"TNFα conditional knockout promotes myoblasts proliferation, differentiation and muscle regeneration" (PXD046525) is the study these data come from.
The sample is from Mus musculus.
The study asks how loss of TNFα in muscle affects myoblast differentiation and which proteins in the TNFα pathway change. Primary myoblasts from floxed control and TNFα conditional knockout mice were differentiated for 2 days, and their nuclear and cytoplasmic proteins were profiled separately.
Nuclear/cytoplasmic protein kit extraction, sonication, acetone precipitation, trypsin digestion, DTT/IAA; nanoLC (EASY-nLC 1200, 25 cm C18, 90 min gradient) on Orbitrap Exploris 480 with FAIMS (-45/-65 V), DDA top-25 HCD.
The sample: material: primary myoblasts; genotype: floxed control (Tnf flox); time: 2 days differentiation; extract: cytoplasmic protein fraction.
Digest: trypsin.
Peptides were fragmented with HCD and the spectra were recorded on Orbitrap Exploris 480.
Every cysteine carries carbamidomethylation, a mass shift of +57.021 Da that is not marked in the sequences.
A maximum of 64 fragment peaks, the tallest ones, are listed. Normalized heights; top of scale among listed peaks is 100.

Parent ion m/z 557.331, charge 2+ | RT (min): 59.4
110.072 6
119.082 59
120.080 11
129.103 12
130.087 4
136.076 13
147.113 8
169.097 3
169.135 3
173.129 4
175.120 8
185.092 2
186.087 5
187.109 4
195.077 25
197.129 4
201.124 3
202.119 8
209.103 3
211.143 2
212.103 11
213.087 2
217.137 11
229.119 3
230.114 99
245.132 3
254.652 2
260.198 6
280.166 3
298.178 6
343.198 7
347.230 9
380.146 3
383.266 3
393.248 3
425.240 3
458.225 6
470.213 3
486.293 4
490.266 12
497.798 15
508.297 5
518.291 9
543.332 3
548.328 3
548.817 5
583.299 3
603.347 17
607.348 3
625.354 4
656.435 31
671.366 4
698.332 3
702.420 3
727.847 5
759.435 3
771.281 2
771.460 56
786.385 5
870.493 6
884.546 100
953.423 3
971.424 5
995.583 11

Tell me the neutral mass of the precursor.
Using (m/z − 1.00728) × 2, the mass is 1112.647 Da.

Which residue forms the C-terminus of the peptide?
K (lysine).

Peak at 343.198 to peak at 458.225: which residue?
Observed difference: 115.027. Matching residue: aspartate (D). Residue mass: 115.027.

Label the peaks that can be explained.
884.55 [y8]; 230.11 [b2]; 771.46 [y7]; 656.44 [y6]; 497.80 [y9-H2O 2+]; 129.10 [y1-H2O]; 212.10 [b2-H2O]; 995.58 [y9-NH3]; 347.23 [y3]; 147.11 [y1]; 202.12 [a2]; 343.20 [b3]; 298.18 [internal PLS]; 260.20 [y2]; 458.23 [b4]; 548.82 [precursor-NH3 2+]; 130.09 [y1-NH3]; 197.13 [internal VP]; 173.13 [internal LS-CO]; 280.17 [internal PLS-H2O]; 425.24 [internal IDVP]; 229.12 [internal ID]; 201.12 [internal LS]; 169.14 [internal VP-CO]; 548.33 [precursor-H2O 2+]; 213.09 [b2-NH3]; 211.14 [internal PL]

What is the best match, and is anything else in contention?
* TQIDVPLSLK [99%]
Further peaks fit a co-eluting peptide: AHFNLDESGVLSLDR/3 at m/z 558.28, with 175.12 [y1]; 209.10 [b2]; 470.21 [b4]; 490.27 [y4]; 583.30 [b5]; 603.35 [y5]; 698.33 [b6]; 702.42 [y6]; 759.44 [y7]; 971.42 [b9]